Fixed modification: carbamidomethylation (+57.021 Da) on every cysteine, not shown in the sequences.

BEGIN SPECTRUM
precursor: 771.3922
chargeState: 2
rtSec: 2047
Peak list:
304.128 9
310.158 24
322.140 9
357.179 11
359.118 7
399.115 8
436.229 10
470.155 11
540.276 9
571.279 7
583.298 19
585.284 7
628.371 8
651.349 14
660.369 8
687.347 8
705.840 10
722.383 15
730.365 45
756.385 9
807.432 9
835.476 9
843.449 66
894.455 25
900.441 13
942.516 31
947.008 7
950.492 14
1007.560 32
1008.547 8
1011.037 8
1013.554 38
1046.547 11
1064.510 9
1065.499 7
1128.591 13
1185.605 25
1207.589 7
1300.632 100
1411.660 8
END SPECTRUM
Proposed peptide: IQDGDAVIFFNFR
Reliability: possible
Alternatives: IQDGDAVLFFNFR, possible
The sequence fits with Ile and with Leu.
Measured neutral mass: 1540.770 Da
Peak assignments (best match): 357.179 -> b3 | 359.118 -> internal DGDA | 436.229 -> y3 | 583.298 -> y4 | 705.840 -> y12-H2O++ | 730.365 -> y5 | 843.449 -> y6 | 942.516 -> y7 | 1013.554 -> y8 | 1128.591 -> y9 | 1185.605 -> y10 | 1300.632 -> y11 | 1411.660 -> y12-NH3

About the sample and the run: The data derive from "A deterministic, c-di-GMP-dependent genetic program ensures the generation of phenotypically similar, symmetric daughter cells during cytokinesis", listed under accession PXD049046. Taxon: Myxococcus xanthus. Conditions of this sample: material: cells; treatment: biotin 100 µM and cephalexin 35 µg/ml; time: 4 h; medium: 1% CTT liquid medium; extract: streptavidin enrichment of biotinylated proteins, on-bead tryptic digest. Enzyme used for proteolysis: trypsin. Mass spectrometer: Orbitrap Exploris 480. Fragmentation method: HCD.